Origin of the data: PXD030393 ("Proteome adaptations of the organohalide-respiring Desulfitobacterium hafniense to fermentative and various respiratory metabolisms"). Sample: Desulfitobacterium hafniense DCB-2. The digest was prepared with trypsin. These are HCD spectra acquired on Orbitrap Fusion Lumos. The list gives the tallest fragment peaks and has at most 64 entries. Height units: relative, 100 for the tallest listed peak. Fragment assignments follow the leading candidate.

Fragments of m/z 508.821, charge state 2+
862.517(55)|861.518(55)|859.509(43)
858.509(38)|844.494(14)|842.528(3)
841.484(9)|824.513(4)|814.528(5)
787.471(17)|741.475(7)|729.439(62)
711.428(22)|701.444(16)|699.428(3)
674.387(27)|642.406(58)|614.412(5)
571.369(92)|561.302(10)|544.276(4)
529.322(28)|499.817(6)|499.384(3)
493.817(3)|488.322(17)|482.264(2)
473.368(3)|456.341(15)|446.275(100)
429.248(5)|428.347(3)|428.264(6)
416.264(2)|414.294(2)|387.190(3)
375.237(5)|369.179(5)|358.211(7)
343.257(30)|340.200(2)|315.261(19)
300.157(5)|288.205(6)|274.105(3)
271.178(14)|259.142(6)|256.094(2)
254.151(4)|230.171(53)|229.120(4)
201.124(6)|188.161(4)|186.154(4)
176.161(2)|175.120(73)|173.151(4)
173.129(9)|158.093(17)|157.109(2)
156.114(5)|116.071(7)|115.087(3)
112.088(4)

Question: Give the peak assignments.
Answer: 175.120 (y1+ +R); 375.237 (y3+ +VT); 488.322 (y4+ +L); 674.387 (y6+ +AD); 343.257 (b1+ +[TMT6plex]-I); 414.294 (b2+ +A); 529.322 (b3+ +D); 642.406 (b4+ +L); 741.475 (b5+ +V); 842.528 (b6+ +T); 157.109 (y1-H2O+); 158.093 (y1-NH3+); 259.142 (y2-NH3+); 358.211 (y3-NH3+); 824.513 (b6-H2O+); 315.261 (a1+); 614.412 (a4+); 814.528 (a6+); 499.817 (precursor-H2O++); 300.157 (int. ADL); 112.088 (imm R-NH3); 230.171 (tag ion)

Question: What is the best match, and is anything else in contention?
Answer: [TMT6plex]-IADLVTR
Estimated probability: 0.99

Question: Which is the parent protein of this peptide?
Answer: Probable septum site-determining protein MinC (minC, B8FUT2), residues 184 to 190.

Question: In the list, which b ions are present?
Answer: b1, b2, b3, b4, b5 and b6.